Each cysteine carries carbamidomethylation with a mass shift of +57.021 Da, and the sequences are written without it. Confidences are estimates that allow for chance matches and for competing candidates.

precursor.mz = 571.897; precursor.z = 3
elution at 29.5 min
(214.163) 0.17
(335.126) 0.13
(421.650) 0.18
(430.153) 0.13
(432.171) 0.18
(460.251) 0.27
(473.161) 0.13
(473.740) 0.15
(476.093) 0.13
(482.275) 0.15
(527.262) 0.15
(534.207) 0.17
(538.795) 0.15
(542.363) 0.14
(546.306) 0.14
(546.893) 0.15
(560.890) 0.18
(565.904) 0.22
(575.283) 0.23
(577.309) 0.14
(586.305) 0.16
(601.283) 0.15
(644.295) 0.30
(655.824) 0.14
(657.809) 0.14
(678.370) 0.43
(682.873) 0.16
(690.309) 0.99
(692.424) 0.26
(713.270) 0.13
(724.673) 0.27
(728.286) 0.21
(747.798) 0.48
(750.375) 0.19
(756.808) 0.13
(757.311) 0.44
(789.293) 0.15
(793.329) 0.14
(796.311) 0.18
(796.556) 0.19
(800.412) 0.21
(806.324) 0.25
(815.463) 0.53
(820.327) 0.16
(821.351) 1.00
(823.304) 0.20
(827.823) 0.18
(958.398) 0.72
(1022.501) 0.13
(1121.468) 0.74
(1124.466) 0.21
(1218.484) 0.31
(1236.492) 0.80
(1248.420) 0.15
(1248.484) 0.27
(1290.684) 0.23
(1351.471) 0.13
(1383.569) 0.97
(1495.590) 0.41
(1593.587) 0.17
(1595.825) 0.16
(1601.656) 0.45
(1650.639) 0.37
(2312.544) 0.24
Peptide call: NSEFDYHMN(+0.98)DDLGR, 99%
Chemical formula: C71H100N20O28S | Share of listed intensity explained: 43% | Bond coverage: 9 of 13 | Observed mass: 1712.669 Da | Order taken from the database: N1-S2, D11-R14
Interpreted peaks: y4+ 460.251, y5+ 575.283, y6+ 690.309, y7+ 821.351, y8+ 958.398, y9+ 1121.468, y10+ 1236.492, y11+ 1383.569, y12++ 756.808, y10-H2O+ 1218.484, y12-NH3+ 1495.590, y12-H2O++ 747.798, b11-H2O+ 1351.471, precursor-H2O+++ 565.904, internal-YHM 432.171

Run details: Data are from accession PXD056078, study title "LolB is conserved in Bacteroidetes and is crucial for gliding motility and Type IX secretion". Taxon: Flavobacterium johnsoniae. Outer membrane fractions of Flavobacterium johnsoniae wild type and lolA1 or lolB1 deletion strains grown in rich CYE medium were compared by label-free proteomics. The aim was to see which outer membrane proteins and lipoproteins, especially gliding and Type IX secretion components, depend on LolA1 and LolB1. Digested with trypsin. The peptides were measured on timsTOF Pro.